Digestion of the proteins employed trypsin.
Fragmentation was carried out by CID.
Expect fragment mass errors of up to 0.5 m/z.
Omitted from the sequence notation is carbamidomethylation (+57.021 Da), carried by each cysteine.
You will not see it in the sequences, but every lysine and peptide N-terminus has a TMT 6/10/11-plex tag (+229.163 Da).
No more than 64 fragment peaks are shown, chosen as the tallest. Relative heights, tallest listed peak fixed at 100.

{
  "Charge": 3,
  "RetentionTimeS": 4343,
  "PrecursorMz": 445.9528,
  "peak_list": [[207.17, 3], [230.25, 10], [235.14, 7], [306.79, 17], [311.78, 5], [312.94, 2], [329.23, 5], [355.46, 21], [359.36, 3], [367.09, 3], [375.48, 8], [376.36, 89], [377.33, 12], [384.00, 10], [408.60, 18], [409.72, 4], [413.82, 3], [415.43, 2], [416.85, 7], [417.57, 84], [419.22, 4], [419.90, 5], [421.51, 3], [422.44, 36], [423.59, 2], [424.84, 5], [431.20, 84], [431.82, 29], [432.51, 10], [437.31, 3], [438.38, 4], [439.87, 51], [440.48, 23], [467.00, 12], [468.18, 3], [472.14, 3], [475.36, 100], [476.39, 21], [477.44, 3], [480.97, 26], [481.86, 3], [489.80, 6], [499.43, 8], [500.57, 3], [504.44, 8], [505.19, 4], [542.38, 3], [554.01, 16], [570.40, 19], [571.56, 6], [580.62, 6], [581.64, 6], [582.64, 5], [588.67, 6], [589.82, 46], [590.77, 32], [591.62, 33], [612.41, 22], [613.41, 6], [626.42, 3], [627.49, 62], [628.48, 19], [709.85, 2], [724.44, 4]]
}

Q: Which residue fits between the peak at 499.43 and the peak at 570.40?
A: Here the gap is 70.97, a match for alanine (A) with its residue mass of 71.04.

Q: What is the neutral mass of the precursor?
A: Using (m/z − 1.00728) × 3, the mass is 1334.837 Da.

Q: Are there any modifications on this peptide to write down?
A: No modification to report.

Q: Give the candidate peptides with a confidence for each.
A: VLGAGPHVK 99%

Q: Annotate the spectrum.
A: 475.36 y2, 376.36 y1, 431.20 b7 2+, 627.49 b5, 422.44 b7-H2O 2+, 480.97 b8 2+, 612.41 y3, 355.46 y4 2+, 476.39 y2 isotope, 570.40 b4, 628.48 b5 isotope, 306.79 y3 2+, 377.33 y1 isotope, 384.00 y5 2+, 504.44 y8 2+, 499.43 b3, 571.56 b4 isotope, 613.41 y3 isotope, 329.23 b1, 724.44 b6, 500.57 b3 isotope

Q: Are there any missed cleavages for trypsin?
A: Zero missed sites.

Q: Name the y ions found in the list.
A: y1, y2, y3, y4, y5 and y8.

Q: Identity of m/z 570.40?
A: Identity of m/z 570.40: b4 - the first 4 residues (VLGA), charge 1+.

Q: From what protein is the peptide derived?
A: Ubiquinol-cytochrome c reductase core protein 2a (LOC115576375, A0A671XZB4), residues 334 to 342.